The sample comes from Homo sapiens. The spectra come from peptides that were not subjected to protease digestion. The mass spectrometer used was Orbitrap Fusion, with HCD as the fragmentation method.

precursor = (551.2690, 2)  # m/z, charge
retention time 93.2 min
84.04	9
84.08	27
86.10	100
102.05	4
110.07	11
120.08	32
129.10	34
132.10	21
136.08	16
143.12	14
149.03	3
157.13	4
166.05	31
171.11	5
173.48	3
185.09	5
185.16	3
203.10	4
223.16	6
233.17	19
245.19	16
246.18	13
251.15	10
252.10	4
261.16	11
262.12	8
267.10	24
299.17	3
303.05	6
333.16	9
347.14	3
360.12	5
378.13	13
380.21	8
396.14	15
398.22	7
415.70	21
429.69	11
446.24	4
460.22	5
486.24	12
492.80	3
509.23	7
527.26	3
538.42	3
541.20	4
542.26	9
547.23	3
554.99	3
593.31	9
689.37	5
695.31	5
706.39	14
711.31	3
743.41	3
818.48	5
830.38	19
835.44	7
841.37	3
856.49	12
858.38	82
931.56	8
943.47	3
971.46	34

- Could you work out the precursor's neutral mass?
  Multiplying (m/z − 1.00728) by 2 gives a neutral mass of 1100.523 Da.

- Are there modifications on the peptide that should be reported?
  Yes (oxidation on M9).

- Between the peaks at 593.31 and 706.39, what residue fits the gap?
  The match is leucine or isoleucine (L/I): gap 113.08, residue mass 113.08.

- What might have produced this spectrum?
  1. FLFNAIETM[Oxidation] 99%

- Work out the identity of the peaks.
  84.04	imm E-H2O
86.10	imm L/I
102.05	imm E
120.08	imm F
166.05	y1
203.10	y2-CH4SO
233.17	a2
261.16	b2
267.10	y2
299.17	int NAI
333.16	int FNA
378.13	y3-H2O
396.14	y3
446.24	int LFNA
509.23	y4
542.26	precursor-H2O^2+
593.31	b5
689.37	b6-NH3
706.39	b6
835.44	b7
841.37	y7

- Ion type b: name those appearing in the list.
  b2, b5, b6 and b7.

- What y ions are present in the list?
  y1, y2, y3, y4 and y7.

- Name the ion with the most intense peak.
  The peak at m/z 86.10 is the ion imm L/I, which here means the immonium ion of leucine or isoleucine.

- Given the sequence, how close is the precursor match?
  The computed m/z is 551.2679; the error is therefore +2.0 ppm.